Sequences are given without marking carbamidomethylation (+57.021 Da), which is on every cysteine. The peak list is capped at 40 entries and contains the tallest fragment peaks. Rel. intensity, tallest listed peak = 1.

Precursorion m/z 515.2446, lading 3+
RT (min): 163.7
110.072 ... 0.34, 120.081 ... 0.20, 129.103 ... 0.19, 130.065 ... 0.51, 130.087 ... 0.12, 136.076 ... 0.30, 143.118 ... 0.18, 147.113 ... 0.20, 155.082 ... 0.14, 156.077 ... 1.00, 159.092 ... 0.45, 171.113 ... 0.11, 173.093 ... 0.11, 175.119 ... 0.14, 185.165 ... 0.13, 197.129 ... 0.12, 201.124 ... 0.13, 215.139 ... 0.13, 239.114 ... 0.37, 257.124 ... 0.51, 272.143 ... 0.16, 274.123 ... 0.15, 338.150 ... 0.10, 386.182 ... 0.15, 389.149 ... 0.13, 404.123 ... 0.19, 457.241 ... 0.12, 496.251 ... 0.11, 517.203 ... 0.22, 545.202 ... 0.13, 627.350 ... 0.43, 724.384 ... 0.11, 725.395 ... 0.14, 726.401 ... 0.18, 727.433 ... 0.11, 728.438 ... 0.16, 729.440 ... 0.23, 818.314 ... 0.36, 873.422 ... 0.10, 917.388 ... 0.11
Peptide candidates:
- ICDQWDVLGSLTH (99%)
Modifications: only the fixed ones; Elemental formula: C67H102N18O22S; Mass error: -1.1 ppm; Share of listed intensity explained: 60%; Cleavages seen: 8 of 12; Species: Gallus gallus; Neutral mass: 1542.712 Da; Peptide ends: one end was not made by the enzyme
Annotated peaks:
- 110.072: imm(H)
- 143.118: LG-CO internal
- 156.077: y1
- 159.092: imm(W)
- 171.113: LG internal
- 197.129: LT-H2O internal
- 201.124: SL internal
- 215.139: LT internal
- 239.114: y2-H2O
- 257.124: y2
- 274.123: b2
- 389.149: b3
- 404.123: CDQ internal
- 457.241: y4
- 496.251: y5-H2O
- 517.203: b4
- 545.202: DQWD internal
- 627.350: y6
- 818.314: b6
- 917.388: b7

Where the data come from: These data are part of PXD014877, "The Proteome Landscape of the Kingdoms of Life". The protease used was trypsin. For these measurements the instrument was Q Exactive and fragmentation was done by HCD.